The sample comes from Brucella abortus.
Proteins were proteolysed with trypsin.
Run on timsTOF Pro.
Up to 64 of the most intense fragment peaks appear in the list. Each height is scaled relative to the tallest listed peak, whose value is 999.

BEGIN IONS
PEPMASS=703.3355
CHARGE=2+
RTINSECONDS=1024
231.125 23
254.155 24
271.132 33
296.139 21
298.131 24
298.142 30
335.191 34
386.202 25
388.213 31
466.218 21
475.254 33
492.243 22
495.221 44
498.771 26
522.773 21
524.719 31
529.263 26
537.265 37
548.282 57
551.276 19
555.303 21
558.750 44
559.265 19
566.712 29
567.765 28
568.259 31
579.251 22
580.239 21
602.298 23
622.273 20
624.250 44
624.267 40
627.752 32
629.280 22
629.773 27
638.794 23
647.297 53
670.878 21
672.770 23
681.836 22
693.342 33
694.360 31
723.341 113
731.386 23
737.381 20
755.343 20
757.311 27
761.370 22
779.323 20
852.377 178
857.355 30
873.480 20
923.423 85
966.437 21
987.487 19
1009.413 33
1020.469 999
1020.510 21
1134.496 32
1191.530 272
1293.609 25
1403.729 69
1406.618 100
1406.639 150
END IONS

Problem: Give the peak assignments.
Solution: {"b3-H2O": 254.155, "internal-PAE": 298.142, "y3": 335.191, "b4": 386.202, "y4": 495.221, "b6-NH3": 537.265, "y10-H2O^2+": 558.750, "y10^2+": 567.765, "y5": 624.267, "y6": 723.341, "y7": 852.377, "y8": 923.423, "y9": 1020.469, "y10": 1134.496, "y11": 1191.530}

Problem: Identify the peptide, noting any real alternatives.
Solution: LTGNPAEVEC[Carbamidomethyl]STK [confident]

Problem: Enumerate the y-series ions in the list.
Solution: y3, y4, y5, y6, y7, y8, y9, y10 and y11.

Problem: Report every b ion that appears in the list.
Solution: b4.

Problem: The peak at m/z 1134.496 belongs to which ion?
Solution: The peak at m/z 1134.496 is y10: the last 10 residues (NPAEVECSTK), charge 1+.

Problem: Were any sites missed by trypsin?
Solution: The peptide contains none.